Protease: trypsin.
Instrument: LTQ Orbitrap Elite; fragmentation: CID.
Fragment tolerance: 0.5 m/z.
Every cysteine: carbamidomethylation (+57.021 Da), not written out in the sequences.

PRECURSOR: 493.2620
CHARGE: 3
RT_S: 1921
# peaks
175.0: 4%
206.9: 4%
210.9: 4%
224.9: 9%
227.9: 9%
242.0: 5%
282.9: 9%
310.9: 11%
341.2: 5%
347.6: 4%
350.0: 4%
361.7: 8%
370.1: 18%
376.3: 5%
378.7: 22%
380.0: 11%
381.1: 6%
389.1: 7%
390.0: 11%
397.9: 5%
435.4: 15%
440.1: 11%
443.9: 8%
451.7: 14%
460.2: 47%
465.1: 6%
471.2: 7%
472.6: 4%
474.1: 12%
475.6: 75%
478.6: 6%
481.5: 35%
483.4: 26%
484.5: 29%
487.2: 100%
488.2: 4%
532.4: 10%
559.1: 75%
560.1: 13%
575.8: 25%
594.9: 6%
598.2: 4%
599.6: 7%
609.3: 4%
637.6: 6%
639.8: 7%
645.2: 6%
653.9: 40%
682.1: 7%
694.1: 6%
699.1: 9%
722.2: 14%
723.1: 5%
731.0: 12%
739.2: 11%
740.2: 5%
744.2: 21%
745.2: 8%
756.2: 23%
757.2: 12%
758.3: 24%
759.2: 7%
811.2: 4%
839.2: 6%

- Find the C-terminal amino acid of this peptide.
  Lysine, i.e. K.

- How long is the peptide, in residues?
  14 residues in total.

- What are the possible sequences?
  QAQSLAGKGYETPK, 0.98

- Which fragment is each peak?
  487.2 -> p-18^3, 475.6 -> y(9)^2, 575.8 -> y(11)^2, 474.1 -> y(4), 440.1 -> y(8)^2, 532.4 -> y(10)^2, 639.8 -> y(12)^2

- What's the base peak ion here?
  It is p-18^3 at m/z 487.2: the whole peptide after loss of water.

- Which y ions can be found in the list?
  y4, y8, y9, y10, y11 and y12.